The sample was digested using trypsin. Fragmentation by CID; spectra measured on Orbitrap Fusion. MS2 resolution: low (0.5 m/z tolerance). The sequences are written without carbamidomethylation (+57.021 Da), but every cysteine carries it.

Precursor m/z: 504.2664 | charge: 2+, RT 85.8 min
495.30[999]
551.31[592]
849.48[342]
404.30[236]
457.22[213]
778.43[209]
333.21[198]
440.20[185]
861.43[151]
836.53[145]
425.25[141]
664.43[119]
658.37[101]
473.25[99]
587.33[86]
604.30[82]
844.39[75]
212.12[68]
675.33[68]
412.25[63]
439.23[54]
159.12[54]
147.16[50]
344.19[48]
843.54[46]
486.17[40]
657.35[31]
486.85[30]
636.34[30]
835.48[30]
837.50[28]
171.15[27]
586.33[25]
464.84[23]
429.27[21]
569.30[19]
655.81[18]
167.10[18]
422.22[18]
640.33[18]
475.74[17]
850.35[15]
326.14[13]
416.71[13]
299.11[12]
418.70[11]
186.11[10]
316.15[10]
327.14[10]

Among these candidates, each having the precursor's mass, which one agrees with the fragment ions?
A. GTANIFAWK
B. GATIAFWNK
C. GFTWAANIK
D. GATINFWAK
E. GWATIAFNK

Answer: A, GTANIFAWK.

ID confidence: firm
Fragment assignments: prec-H2O++ = 495.30; y4 = 551.31; y7 = 849.48; y3 = 404.30; b5 = 457.22; y6 = 778.43; y2 = 333.21; b5-NH3 = 440.20; b8 = 861.43; y7++ = 425.25; y5 = 664.43; b7-NH3 = 658.37; b6-NH3 = 587.33; b6 = 604.30; b8-NH3 = 844.39; b3-H2O = 212.12; b7 = 675.33; b5-H2O = 439.23; y1 = 147.16; b4 = 344.19; b8-H2O = 843.54; b7-H2O = 657.35; b6-H2O = 586.33; a5 = 429.27; y7 M+1 = 850.35; b4-H2O = 326.14